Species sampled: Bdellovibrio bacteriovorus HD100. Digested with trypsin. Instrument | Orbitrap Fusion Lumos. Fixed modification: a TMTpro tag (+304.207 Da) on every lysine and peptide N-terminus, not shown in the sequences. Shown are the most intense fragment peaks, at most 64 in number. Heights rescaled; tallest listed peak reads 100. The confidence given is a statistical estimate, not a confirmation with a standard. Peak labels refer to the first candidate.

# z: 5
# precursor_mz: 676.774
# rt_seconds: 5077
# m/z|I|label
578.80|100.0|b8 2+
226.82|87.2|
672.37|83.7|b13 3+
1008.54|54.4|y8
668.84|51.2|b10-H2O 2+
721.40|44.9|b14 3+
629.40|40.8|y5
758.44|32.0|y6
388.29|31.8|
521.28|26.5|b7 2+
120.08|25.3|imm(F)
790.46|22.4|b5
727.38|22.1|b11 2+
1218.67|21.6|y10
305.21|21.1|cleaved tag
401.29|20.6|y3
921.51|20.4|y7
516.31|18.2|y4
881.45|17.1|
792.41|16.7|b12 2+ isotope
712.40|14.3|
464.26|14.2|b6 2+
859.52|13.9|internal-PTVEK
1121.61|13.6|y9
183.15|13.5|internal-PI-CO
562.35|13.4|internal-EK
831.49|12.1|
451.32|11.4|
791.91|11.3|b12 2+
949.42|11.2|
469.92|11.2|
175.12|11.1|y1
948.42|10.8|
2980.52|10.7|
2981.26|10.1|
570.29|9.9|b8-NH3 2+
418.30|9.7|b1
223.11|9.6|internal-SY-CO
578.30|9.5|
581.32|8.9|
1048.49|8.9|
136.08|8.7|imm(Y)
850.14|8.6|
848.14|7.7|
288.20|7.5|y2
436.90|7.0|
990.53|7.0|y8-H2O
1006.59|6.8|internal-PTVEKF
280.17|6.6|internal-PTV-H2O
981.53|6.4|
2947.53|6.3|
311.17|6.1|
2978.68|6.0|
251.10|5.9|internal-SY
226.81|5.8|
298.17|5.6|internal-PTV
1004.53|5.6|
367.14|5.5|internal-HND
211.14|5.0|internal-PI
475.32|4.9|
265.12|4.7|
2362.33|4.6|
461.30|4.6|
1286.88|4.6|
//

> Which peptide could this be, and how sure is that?
ITAAEHNDPTVEKFPISYEIDILR
Confidence: near certain, 99%

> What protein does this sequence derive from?
NADH-quinone oxidoreductase subunit I (nuoI, Q6MIR9), residues 88 to 111.

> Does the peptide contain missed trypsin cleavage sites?
Yes, 1: after K13.

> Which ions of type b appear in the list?
b1, b5, b6, b7, b8, b11, b12, b13 and b14.

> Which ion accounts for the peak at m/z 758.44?
The signal at m/z 758.44 corresponds to y6, namely the last 6 residues (EIDILR), charge 1+.